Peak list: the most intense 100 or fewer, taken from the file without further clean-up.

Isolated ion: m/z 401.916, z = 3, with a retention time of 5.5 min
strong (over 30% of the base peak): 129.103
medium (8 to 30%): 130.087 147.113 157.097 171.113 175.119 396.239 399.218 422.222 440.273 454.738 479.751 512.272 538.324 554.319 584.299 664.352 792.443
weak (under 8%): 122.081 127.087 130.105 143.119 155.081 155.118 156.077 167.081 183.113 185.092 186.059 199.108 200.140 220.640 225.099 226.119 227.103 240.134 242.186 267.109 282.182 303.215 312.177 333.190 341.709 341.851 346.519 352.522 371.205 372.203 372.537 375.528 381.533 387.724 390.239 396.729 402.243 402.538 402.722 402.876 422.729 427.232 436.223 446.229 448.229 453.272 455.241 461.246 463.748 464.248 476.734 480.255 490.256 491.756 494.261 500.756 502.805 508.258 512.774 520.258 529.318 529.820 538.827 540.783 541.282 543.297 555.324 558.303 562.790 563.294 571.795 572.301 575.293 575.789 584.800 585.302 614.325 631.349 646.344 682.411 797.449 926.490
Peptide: KAVLKGVHSHK
P(correct): 0.99
Alternatives: none
Modified residues: none; Formula: C54H94N18O13; Calculated mass: 1202.7248 Da; Bonds covered: 7 of 10; Protein match: Large ribosomal subunit protein uL23 (Rpl23a, P62751); Organism: Mus musculus; Precursor neutral mass: 1202.726 Da; Residues the ladder does not order: G6-H8, S9-H10
What each peak is: 147.113 = y1, 371.205 = y3, 664.352 = y6, 792.443 = y7, 396.729 = y7^2, 453.272 = y8^2, 502.805 = y9^2, 538.324 = y10^2, 200.140 = b2, 529.318 = b10^2, 129.103 = y1-H2O, 130.087 = y1-NH3, 490.256 = y4-H2O, 646.344 = y6-H2O, 387.724 = y7-H2O^2, 183.113 = b2-NH3, 282.182 = b3-NH3, 396.239 = precursor-NH3^3, 130.105 = y1-H2O+i, 529.820 = b10^2+i, 538.827 = y10^2+i

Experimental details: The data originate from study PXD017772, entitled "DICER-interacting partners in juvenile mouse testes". Species: Mus musculus. The sample: material: testis lysate; time: 17-18 days postpartum; treatment: anti-DICER immunoprecipitation; extract: immunoprecipitate, on-bead trypsin digest. Protease for the digest: trypsin. For these measurements the instrument was Q Exactive HF-X and fragmentation was done by HCD.